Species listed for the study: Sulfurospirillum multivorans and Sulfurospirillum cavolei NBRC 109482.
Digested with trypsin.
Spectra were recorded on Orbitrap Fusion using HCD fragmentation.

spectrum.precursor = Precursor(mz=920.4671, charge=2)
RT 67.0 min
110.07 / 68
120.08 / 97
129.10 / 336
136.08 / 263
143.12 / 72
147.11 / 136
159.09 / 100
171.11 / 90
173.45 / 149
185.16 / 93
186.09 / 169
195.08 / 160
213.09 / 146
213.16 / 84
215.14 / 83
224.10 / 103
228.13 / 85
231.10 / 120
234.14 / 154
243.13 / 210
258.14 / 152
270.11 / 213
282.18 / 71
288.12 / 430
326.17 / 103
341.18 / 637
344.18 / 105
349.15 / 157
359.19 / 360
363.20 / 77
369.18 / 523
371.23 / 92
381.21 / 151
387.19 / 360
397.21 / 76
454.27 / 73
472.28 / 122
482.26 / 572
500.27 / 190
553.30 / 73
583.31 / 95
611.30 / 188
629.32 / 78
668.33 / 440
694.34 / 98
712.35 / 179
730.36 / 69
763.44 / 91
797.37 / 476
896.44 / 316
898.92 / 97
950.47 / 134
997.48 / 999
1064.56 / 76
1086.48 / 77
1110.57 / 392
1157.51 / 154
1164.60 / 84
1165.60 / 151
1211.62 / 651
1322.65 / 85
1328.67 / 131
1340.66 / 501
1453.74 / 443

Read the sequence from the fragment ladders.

A neutral mass of 1838.920 Da follows from the precursor at m/z 920.4671 with charge 2+.

y ladder, read from the C-terminal end, beginning with water plus a proton (19.018):
y1 147.11: +128.09 = K
y2 234.14: +87.03 = S
y3 381.21: +147.07 = F
y4 482.26: +101.05 = T
y5 611.30: +129.04 = E
y6 668.33: +57.03 = G
y7 797.37: +129.04 = E
y8 896.44: +99.07 = V
y9 997.48: +101.04 = T
y10 1110.57: +113.09 = L/I
y11 1211.62: +101.05 = T
y12 1340.66: +129.04 = E
y13 1453.74: +113.08 = L/I
Difference between MH+ and the last y ion: 386.19 = an unassigned stretch

b ions in order from the N-terminus, measured from a proton (1.007):
b2 231.10: +230.09 = a gap, perhaps E + T, or M + V
b3 288.12: +57.02 = G
b4 387.19: +99.07 = V
b5 500.27: +113.08 = L/I
b6 629.32: +129.05 = E
b7 730.36: +101.04 = T

From these steps alone: [230.09]GVLETLTVEGETFSK. I and L are not distinguished.

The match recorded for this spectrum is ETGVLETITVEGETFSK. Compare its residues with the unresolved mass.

- ET: calculated 230.090, observed 230.09
Whole peptide: calculated 1838.915 Da, measured 1838.920.

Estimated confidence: high, 99%
Assigned peaks: 120.08 (F immonium); 129.10 (y1-H2O); 147.11 (y1); 185.16 (internal VL-CO); 213.09 (b2-H2O); 213.16 (internal VL); 215.14 (internal TI); 231.10 (b2); 234.14 (y2); 243.13 (internal LE); 258.14 (internal TGV); 270.11 (b3-H2O); 288.12 (b3); 326.17 (internal LET-H2O); 344.18 (internal LET); 359.19 (a4); 363.20 (y3-H2O); 369.18 (b4-H2O); 371.23 (internal TGVL); 381.21 (y3); 387.19 (b4); 472.28 (a5); 482.26 (y4); 500.27 (b5); 611.30 (y5); 629.32 (b6); 668.33 (y6); 712.35 (b7-H2O); 730.36 (b7); 797.37 (y7); 896.44 (y8); 997.48 (y9); 1110.57 (y10); 1211.62 (y11); 1322.65 (y12-H2O); 1340.66 (y12); 1453.74 (y13)